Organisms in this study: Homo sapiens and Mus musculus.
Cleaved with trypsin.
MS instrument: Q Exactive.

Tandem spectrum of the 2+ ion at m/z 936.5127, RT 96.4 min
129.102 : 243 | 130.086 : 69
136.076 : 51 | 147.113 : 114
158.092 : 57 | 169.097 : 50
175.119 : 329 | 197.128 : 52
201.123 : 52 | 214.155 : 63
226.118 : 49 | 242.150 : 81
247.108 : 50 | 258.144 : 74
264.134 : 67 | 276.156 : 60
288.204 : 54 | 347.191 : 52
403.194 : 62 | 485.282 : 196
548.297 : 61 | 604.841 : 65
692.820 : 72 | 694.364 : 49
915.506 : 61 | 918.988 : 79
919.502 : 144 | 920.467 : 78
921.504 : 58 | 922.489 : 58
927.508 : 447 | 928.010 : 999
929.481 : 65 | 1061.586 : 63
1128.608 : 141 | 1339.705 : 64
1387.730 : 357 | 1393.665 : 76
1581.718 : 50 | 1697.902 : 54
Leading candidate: QISRPSAAGINLMIGSTR, 90%
Elemental formula: C78H138N26O25S; Cleavages seen: 7 of 17; From protein: ATP-dependent RNA helicase A (DHX9, Q08211); Protein positions: 1137-1154; Taxon: Homo sapiens
Ion assignments: 158.09 y1-NH3 | 175.12 y1 | 201.12 int(IS) | 214.16 a2 | 242.15 b2 | 258.14 int(IGS) | 403.19 y4-NH3 | 485.28 b4 | 548.30 b11++ | 604.84 b12++ | 694.36 y14++ | 927.51 parent-H2O++ | 1061.59 y10 | 1339.71 b13 | 1387.73 y14 | 1697.90 b17